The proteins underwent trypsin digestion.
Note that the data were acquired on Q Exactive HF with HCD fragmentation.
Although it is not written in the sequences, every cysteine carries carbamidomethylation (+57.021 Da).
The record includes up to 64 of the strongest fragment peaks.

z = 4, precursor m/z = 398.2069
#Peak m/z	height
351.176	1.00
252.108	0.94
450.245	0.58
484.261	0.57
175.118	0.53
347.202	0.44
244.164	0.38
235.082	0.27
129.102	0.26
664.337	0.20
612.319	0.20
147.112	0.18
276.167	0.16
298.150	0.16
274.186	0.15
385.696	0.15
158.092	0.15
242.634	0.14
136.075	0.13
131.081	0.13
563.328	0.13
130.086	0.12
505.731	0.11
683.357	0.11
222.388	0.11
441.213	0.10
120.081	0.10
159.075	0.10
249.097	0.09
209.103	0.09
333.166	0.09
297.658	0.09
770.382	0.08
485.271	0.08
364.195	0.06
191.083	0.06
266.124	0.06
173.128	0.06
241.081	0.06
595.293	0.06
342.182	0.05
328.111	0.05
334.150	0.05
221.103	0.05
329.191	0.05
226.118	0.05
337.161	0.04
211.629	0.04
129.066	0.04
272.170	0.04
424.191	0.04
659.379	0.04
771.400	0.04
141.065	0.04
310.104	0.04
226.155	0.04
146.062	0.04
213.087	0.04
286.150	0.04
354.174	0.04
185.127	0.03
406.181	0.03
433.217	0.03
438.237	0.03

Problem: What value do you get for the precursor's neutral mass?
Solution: In daltons, 1588.798, from (m/z − 1.00728) × 4.

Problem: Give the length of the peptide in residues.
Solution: 14 residues.

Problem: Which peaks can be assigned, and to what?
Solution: 175.118 (y1); 276.167 (y2); 347.202 (y3); 484.261 (y4); 242.634 (y4^2); 612.319 (y5); 683.357 (y6); 342.182 (y6^2); 770.382 (y7); 385.696 (y7^2); 252.108 (b2); 351.176 (b3); 450.245 (b4); 563.328 (b5); 158.092 (y1-NH3); 329.191 (y3-H2O); 595.293 (y5-NH3); 297.658 (y5-H2O^2); 298.150 (y5-NH3^2); 441.213 (y8-H2O^2); 505.731 (y9-NH3^2); 235.082 (b2-NH3); 333.166 (b3-H2O); 334.150 (b3-NH3); 433.217 (b4-NH3); 131.081 (int SA-CO); 141.065 (int SA-H2O); 159.075 (int SA); 209.103 (int HA); 266.124 (int QH); 337.161 (int AQH); 424.191 (int SAQH)

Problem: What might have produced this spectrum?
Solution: NHVVLQESAQHATR
Match probability: 0.99

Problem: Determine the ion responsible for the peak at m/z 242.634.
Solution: m/z 242.634: y4^2, the last 4 residues (HATR), charge 2+.

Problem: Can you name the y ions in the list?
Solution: y1, y2, y3, y4, y5, y6 and y7.